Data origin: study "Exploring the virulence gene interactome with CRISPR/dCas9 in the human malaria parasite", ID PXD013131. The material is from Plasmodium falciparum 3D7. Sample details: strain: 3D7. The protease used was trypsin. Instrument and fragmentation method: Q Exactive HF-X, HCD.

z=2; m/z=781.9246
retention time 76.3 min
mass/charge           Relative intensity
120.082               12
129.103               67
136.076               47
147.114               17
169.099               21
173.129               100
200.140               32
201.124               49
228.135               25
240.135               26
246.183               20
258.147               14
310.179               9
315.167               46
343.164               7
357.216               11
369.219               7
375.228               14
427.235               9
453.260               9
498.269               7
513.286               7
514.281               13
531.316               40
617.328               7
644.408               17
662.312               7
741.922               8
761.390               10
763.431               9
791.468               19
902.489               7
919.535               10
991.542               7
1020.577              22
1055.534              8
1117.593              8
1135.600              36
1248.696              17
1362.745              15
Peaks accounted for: y2 = 246.18, y3 = 375.23, y5 = 531.32, y6 = 644.41, y7 = 791.47, y8 = 919.54, y9 = 1020.58, y10 = 1135.60, y11 = 1248.70, y12 = 1362.75, b2 = 201.12, b3 = 315.17, y3-18 = 357.22, y5-17 = 514.28, y8-17 = 902.49, y10-18 = 1117.59, a2 = 173.13, LN-28 internal = 200.14, LN internal = 228.14, EK-18 internal = 240.14, EK internal = 258.15, NLD internal = 343.16, imm. F = 120.08
Candidate: SLNLDTQFLGVEKV
Reliability: almost certain
Could also be: nothing close
Mass error: -0.3 ppm
Matched intensity: 69%
Bonds covered: 10 of 13
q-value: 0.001
Organism: Plasmodium falciparum
Measured neutral mass: 1561.835 Da